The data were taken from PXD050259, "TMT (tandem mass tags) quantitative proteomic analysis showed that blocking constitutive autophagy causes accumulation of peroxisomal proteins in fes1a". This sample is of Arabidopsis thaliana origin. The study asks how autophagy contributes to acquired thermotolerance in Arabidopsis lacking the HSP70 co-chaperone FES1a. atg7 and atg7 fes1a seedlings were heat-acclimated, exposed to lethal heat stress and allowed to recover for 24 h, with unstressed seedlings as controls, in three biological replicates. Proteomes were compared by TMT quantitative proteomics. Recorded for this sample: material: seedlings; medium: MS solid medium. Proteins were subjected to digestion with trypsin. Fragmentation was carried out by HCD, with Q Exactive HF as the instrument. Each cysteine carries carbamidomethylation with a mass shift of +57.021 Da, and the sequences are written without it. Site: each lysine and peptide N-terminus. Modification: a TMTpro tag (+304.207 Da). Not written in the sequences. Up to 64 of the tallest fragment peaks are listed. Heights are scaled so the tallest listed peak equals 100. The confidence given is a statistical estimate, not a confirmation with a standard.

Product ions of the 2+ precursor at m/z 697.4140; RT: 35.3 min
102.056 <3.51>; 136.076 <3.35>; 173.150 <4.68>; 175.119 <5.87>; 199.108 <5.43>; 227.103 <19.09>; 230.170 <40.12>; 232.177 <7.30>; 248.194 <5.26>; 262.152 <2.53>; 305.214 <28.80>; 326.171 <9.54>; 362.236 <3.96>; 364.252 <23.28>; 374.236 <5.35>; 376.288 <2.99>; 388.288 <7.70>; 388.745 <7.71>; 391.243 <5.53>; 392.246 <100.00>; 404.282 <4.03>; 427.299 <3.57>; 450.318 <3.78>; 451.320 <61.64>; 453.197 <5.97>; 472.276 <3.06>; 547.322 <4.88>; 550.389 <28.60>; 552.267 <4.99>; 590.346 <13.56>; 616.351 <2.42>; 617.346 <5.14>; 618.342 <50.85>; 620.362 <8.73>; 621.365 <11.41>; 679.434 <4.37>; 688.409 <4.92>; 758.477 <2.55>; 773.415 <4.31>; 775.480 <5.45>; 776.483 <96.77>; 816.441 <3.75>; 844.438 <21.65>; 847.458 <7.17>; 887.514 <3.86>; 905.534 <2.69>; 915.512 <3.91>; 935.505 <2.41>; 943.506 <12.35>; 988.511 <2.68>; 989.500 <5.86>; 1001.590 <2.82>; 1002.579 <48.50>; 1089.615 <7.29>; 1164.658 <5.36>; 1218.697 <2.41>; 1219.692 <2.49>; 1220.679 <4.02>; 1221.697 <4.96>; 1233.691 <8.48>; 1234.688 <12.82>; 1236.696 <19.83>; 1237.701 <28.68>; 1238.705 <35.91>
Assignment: SPEPEVK
Chance of being right: 0.99
Close rivals: none found
Chemical formula: C50[13C]14H106N10[15N]4O19
Theoretical neutral mass: 1392.8110 Da
Intensity explained: 65%
Bond coverage: 6 of 6
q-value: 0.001
Protein match: Photosystem I P700 chlorophyll a apoprotein A1 (psaA, P56766)
Neutral mass: 1392.813 Da
Stretches of unproven order: none
Ion assignments:
y1 +K: 451.320
y2 +V: 550.389
y3 +E: 679.434
y4 +P: 776.483
y4^2+: 388.745
y5 +E: 905.534
y6 +P: 1002.579
b1 +S: 392.246
b3 +PE: 618.342
b5 +PE: 844.438
b6 +V: 943.506
y4-18: 758.477
y5-18: 887.514
a1: 364.252
a3: 590.346
a5: 816.441
a6: 915.512
precursor-18^2+: 688.409
int(PE-28): 199.108
int(PE): 227.103
int(PEV): 326.171
int(PEPE): 453.197
int(PEPEV): 552.267
imm(E): 102.056
cleaved tag: 305.214